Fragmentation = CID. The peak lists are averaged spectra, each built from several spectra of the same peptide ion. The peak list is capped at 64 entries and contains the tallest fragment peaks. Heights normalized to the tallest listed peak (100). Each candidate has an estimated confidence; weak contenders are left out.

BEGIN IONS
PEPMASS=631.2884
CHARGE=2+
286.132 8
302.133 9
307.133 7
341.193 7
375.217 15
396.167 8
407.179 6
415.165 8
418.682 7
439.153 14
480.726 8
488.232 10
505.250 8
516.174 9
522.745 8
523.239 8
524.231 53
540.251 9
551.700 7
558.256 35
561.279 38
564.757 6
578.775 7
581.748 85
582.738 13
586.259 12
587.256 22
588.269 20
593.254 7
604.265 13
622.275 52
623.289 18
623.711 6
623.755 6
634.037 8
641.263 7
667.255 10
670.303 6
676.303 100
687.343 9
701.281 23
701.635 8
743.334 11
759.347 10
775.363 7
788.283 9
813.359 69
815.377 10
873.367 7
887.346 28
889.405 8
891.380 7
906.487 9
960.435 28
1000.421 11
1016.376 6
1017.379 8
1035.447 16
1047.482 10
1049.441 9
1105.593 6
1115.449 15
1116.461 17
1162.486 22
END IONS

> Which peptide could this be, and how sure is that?
VDSFHN(+0.98)GELDK
ID confidence: very strong, 99%
Next best: n/a

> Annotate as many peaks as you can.
375.217 [y3]; 561.279 [y5]; 676.303 [y6]; 813.359 [y7]; 407.179 [y7 2+]; 960.435 [y8]; 480.726 [y8 2+]; 1047.482 [y9]; 524.231 [y9 2+]; 1162.486 [y10]; 581.748 [y10 2+]; 302.133 [b3]; 586.259 [b5]; 701.281 [b6]; 887.346 [b8]; 1000.421 [b9]; 1115.449 [b10]; 558.256 [a5]; 622.275 [p-H2O 2+]; 439.153 [internal HN(+0.98)GE]; 1116.461 [b10 iso1]

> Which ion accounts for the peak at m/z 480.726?
The annotation at m/z 480.726 is y8 2+, which stands for the last 8 residues (FHNGELDK), charge 2+.

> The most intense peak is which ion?
The m/z 676.303 peak is y6, meaning the last 6 residues (NGELDK), charge 1+.